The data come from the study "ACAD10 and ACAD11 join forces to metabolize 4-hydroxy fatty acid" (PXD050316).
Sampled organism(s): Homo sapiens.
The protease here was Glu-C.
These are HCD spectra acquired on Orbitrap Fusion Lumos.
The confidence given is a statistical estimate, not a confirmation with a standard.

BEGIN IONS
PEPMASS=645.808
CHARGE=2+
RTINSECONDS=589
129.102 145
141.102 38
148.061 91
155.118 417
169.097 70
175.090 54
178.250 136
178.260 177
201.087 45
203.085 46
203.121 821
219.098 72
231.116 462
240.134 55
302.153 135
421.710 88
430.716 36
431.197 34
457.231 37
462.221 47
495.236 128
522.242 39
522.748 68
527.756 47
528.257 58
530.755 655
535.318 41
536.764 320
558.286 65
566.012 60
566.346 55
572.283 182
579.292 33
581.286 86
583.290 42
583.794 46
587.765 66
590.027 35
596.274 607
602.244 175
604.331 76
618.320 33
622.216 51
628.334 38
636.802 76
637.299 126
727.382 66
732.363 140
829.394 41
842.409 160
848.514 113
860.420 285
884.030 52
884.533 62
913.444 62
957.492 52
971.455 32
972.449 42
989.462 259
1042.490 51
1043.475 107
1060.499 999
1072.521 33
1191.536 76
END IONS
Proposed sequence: VMAEQNRKDAE, probability 99%
Formula: C51H87N17O20S | Theoretical neutral mass: 1289.6034 Da | Intensity explained: 74% | Protein: Keratin, type I cytoskeletal 19 (KRT19, P08727) | Protein positions: 258-268 | Observed mass: 1289.601 Da
Peaks accounted for: 148.061 is y1+, 219.098 is y2+, 462.221 is y4+, 618.320 is y5+, 732.363 is y6+, 860.420 is y7+, 430.716 is y7++, 989.462 is y8+, 495.236 is y8++, 1060.499 is y9+, 530.755 is y9++, 1191.536 is y10+, 596.274 is y10++, 231.116 is b2+, 302.153 is b3+, 431.197 is b4+, 829.394 is b7+, 957.492 is b8+, 1072.521 is b9+, 536.764 is b9++, 572.283 is b10++, 201.087 is y2-H2O+, 842.409 is y7-H2O+, 421.710 is y7-H2O++, 971.455 is y8-H2O+, 1042.490 is y9-H2O+, 1043.475 is y9-NH3+, 522.242 is y9-NH3++, 587.765 is y10-NH3++, 527.756 is b9-H2O++, 203.121 is a2+, 636.802 is prec-H2O++, 637.299 is prec-NH3++, 175.090 is internal MA-CO, 203.085 is internal MA, 528.257 is b9-H2O++ 13C